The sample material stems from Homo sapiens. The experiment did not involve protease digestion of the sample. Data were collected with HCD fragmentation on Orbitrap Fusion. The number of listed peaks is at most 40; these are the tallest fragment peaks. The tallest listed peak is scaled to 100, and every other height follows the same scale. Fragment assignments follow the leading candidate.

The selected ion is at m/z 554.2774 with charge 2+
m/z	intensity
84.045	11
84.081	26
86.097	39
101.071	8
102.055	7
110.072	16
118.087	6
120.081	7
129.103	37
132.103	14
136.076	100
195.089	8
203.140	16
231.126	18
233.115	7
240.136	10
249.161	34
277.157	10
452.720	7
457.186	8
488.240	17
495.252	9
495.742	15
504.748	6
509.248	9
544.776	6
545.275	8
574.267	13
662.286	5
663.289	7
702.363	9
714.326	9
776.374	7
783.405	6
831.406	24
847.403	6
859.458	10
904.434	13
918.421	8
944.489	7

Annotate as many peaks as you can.
118.087 -> y1, 233.115 -> y2, 574.267 -> y5, 702.363 -> y6, 831.406 -> y7, 944.489 -> y8, 277.157 -> b2, 495.742 -> b8^2, 249.161 -> a2, 545.275 -> precursor-H2O^2, 195.089 -> internal HG, 457.186 -> internal HGFD, 84.045 -> imm. E-H2O, 84.081 -> imm. K-NH3, 86.097 -> imm. L/I, 102.055 -> imm. E, 110.072 -> imm. H, 120.081 -> imm. F, 136.076 -> imm. Y

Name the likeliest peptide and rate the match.
YLEKHGFDV (very strong)

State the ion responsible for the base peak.
For m/z 136.076, the assignment is imm. Y: the immonium ion of tyrosine.

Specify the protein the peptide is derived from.
Lysine-specific demethylase 7A (KDM7A, Q6ZMT4), residues 150 to 158.